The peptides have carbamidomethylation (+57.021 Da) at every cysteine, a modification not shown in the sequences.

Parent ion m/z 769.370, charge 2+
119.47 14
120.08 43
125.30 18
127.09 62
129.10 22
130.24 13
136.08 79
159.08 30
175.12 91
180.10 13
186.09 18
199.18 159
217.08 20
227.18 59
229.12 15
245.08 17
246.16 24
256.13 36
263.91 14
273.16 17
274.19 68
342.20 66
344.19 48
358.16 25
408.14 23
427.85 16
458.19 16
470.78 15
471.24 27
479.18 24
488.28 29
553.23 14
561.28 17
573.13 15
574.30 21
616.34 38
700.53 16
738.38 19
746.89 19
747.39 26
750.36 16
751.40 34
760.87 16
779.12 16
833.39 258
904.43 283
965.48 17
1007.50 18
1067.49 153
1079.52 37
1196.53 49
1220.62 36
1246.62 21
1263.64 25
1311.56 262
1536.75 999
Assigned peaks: 175.12 is y_1+ +R, 246.16 is y_2+ +A, 488.28 is y_4+ +EL, 616.34 is y_5+ +Q, 833.39 is y_7+ +GC, 904.43 is y_8+ +A, 1067.49 is y_9+ +Y, 1196.53 is y_10+ +E, 1311.56 is y_11+ +D, 227.18 is b_2+ +LL, 342.20 is b_3+ +D, 471.24 is b_4+ +E, 199.18 is a_2+, 760.87 is precursor-NH3++, 217.08 is int(DE-CO), 229.12 is int(LD), 245.08 is int(DE), 408.14 is int(DEY), 479.18 is int(DEYA), 136.08 is imm(Y)
Call: LLDEYAGCQELAR
Confidence: high, 99%
Bonds covered: 9 of 12
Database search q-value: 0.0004
Precursor neutral mass: 1536.725 Da
Stretches of unproven order: G7-C8, E10-L11

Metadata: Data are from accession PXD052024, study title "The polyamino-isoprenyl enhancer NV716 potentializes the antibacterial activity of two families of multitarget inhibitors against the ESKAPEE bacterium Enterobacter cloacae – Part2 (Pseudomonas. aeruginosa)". Sample species: Pseudomonas aeruginosa BWHPSA046. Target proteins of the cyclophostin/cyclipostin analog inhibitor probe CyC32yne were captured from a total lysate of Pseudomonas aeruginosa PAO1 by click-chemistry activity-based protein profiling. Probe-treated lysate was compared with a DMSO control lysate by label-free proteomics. Conditions of this sample: strain: PAO1; material: total cell lysate; extract: streptavidin enrichment of desthiobiotin-clicked proteins. Digest: trypsin. Run on Q Exactive Plus. The software merged each recognised isotope cluster into one peak at charge 1.